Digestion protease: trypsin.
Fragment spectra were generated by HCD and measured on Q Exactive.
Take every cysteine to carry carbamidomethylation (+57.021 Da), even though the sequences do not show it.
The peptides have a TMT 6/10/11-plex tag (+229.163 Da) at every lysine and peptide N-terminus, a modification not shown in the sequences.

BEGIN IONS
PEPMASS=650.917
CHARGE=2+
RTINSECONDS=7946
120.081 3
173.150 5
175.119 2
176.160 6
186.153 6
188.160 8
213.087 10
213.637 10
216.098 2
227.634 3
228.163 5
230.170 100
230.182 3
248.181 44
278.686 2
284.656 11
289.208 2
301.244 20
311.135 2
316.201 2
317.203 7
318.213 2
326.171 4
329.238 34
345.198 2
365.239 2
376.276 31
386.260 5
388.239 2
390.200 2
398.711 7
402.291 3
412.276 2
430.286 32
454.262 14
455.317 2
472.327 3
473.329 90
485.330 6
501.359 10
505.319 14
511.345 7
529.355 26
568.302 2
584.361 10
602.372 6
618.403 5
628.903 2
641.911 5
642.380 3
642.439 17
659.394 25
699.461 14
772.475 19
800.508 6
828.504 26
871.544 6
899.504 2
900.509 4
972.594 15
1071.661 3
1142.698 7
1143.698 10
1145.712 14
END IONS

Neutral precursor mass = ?
Computed: 1299.819 Da. Method: (m/z − 1.00728) × 2.

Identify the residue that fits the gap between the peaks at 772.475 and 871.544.
The residue mass of valine (V) is 99.068, which matches the gap of 99.069.

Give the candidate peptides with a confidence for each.
VTVLGQ[Deamidated]PK (very high, 99%)

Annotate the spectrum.
230.170 [cleaved tag], 301.244 [a1+], 329.238 [b1+], 376.276 [y1+], 402.291 [a2+], 412.276 [b2-H2O+], 430.286 [b2+], 455.317 [y2-H2O+], 473.329 [y2+], 501.359 [a3+], 511.345 [b3-H2O+], 529.355 [b3+], 584.361 [y3-H2O+], 602.372 [y3+], 641.911 [precursor-H2O++], 642.439 [b4+], 659.394 [y4+], 699.461 [b5+], 772.475 [y5+], 800.508 [a6+], 828.504 [b6+], 871.544 [y6+], 972.594 [y7+]

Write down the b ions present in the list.
b1, b2, b3, b4, b5 and b6.

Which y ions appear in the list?
y1, y2, y3, y4, y5, y6 and y7.

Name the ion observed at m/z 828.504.
The ion b6+ gives the peak at m/z 828.504; it corresponds to the first 6 residues (VTVLGQ), charge 1+.

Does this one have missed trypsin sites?
Missed cleavages: none.